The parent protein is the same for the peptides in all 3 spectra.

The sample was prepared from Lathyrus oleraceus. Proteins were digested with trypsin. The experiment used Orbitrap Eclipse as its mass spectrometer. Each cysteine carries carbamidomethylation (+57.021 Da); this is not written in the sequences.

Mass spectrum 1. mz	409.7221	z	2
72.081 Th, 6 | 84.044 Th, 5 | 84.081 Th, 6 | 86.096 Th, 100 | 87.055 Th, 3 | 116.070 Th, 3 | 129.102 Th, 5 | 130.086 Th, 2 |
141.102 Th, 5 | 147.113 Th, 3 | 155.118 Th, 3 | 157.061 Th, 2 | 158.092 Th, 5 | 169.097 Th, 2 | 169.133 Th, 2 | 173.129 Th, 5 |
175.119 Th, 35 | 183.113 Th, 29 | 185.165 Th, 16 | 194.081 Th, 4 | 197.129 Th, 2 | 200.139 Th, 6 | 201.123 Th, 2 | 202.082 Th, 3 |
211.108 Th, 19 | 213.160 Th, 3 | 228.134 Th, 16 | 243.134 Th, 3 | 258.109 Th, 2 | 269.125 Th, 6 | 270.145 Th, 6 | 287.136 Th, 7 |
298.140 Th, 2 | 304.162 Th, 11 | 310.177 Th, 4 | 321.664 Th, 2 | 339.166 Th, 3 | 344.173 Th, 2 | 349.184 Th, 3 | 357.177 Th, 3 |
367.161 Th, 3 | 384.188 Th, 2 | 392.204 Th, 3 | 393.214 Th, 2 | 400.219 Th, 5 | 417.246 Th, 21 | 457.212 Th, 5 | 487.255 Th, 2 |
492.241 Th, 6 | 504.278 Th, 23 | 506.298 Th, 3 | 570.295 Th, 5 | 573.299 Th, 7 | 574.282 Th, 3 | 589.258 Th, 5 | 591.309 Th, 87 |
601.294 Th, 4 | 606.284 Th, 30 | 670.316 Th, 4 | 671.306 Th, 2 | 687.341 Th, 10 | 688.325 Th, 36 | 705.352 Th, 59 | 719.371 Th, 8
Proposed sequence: LNSSLER
Reliability: 0.99
Ion assignments: imm(E-H2O) at 84.044 | imm(L/I) at 86.096 | imm(N) at 87.055 | y1-NH3 at 158.092 | int(SL-CO) at 173.129 | y1 at 175.119 | int(SL-H2O) at 183.113 | a2 at 200.139 | int(SL) at 201.123 | int(NS) at 202.082 | b2-NH3 at 211.108 | b2 at 228.134 | int(LE) at 243.134 | y2-NH3 at 287.136 | b3-NH3 at 298.140 | y2 at 304.162 | y6-H2O++ at 344.173 | b4-H2O at 384.188 | y3-NH3 at 400.219 | y3 at 417.246 | y4-NH3 at 487.255 | y4 at 504.278 | y5-H2O at 573.299 | y5-NH3 at 574.282 | y5 at 591.309 | y6-H2O at 687.341 | y6-NH3 at 688.325 | y6 at 705.352

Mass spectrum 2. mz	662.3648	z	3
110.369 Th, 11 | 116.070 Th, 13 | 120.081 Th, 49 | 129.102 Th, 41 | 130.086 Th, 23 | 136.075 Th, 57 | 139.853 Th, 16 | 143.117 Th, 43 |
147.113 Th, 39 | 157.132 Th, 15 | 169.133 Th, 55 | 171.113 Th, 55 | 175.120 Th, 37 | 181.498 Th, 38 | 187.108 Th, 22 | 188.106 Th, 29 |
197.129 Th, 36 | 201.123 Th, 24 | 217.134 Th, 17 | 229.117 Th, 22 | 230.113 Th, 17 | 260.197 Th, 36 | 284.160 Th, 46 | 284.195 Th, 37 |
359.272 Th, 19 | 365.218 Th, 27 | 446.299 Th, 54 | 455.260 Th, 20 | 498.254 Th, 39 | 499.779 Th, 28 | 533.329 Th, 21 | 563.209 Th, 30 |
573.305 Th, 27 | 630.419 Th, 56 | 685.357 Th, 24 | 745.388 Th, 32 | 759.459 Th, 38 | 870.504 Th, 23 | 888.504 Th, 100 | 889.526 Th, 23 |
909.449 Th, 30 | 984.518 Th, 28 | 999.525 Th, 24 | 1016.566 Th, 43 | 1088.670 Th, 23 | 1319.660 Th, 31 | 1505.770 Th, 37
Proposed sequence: VAIPVSVDSTQEEALSVLK
Reliability: 0.99
Ion assignments: y1-H2O at 129.102 | y1-NH3 at 130.086 | a2 at 143.117 | y1 at 147.113 | int(PV-CO) at 169.133 | b2 at 171.113 | int(VS) at 187.108 | int(PV) at 197.129 | int(LS) at 201.123 | int(TQ) at 230.113 | y2 at 260.197 | int(PVS) at 284.160 | b3 at 284.195 | y3 at 359.272 | y4 at 446.299 | int(PVSVD) at 498.254 | y9-H2O++ at 499.779 | y6 at 630.419 | y7 at 759.459 | y8-H2O at 870.504 | y8 at 888.504 | y9-NH3 at 999.525 | y9 at 1016.566 | y12 at 1319.660 | y14 at 1505.770

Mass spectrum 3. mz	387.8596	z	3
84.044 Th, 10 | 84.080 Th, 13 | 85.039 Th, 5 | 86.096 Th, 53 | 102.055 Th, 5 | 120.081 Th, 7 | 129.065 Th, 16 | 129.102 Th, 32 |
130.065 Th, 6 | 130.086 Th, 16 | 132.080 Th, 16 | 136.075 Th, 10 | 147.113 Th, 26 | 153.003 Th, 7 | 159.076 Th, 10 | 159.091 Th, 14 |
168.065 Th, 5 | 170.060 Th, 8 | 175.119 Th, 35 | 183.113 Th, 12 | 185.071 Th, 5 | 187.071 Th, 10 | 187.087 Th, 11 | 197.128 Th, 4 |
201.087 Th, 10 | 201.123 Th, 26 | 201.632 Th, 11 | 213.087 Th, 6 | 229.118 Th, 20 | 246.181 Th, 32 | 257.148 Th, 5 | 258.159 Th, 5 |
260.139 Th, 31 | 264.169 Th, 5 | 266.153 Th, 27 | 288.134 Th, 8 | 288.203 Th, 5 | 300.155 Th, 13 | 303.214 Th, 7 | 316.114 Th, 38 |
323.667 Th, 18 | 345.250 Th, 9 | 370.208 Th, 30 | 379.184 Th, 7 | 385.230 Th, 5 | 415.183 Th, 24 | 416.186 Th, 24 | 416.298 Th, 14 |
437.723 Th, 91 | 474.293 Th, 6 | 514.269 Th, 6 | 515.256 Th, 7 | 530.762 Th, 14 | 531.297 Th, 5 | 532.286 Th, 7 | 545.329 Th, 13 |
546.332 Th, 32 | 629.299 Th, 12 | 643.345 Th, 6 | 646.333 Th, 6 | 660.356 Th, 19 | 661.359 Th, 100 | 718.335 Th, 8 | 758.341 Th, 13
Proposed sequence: TWVEDEARR
Reliability: 0.99
Ion assignments: imm(E-H2O) at 84.044 | imm(E) at 102.055 | imm(W) at 159.091 | y1 at 175.119 | y3++ at 201.632 | y4-H2O++ at 257.148 | a2 at 260.139 | y4++ at 266.153 | b2 at 288.134 | int(DEA) at 316.114 | y5++ at 323.667 | y6-H2O++ at 379.184 | y3-NH3 at 385.230 | y7++ at 437.723 | y4-NH3 at 514.269 | y8++ at 530.762 | y4 at 531.297 | y5-NH3 at 629.299 | y6-NH3 at 758.341
Probably mixed in: IDAEVVK [z=2] - y1 at 147.113 | b2 at 229.118 | y2 at 246.181 | b3 at 300.155 | y3 at 345.250 | y4 at 474.293 | y5 at 545.329 | y6 at 660.356

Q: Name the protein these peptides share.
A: SLH domain-containing protein (KIW84_022914, A0A9D4YFH8, Pisum sativum).

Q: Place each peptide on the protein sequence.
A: VAIPVSVDSTQEEALSVLK (139-157), LNSSLER (184-190), TWVEDEARR (498-506).

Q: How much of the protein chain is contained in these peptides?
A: The peptides include 35 of the 527 residues of the protein (7%).